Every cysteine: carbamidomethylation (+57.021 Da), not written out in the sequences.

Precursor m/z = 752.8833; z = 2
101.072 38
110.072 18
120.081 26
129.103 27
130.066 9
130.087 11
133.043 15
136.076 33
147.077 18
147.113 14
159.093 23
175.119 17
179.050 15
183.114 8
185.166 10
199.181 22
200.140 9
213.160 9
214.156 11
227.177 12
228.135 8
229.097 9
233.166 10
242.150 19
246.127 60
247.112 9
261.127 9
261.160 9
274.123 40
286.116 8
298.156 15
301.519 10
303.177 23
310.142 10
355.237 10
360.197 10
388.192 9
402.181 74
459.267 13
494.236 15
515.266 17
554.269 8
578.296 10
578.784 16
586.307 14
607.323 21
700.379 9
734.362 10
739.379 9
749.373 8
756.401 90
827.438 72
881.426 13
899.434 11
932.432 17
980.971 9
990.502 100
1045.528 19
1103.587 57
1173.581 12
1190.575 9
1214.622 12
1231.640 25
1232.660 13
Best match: CLQLYAPQLDAGR - secure
Chemical formula: C65H105N19O20S | Calculated monoisotopic mass: 1503.7504 Da | Share of listed intensity explained: 58% | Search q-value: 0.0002 | Termini: one end was not made by the enzyme
Annotated peaks: y_1 175.119 | y_3 303.177 | y_7 756.401 | y_8 827.438 | y_9 990.502 | y_10 1103.587 | y_11 1231.640 | b_2 274.123 | b_3 402.181 | b_4 515.266 | b_6 749.373 | y_7-NH3 739.379 | y_11-NH3 1214.622 | y_11-H2O^2+ 607.323 | a_1 133.043 | a_2 246.127 | LQ-CO internal 214.156 | LQ internal 242.150 | LQL internal 355.237 | Q immonium 101.072 | Y immonium 136.076

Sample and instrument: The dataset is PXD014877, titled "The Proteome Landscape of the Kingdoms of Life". Sample conditions: organism: Gallus gallus; fraction: high-pH fraction 7. Digested with trypsin. MS instrument: Q Exactive | fragmentation: HCD.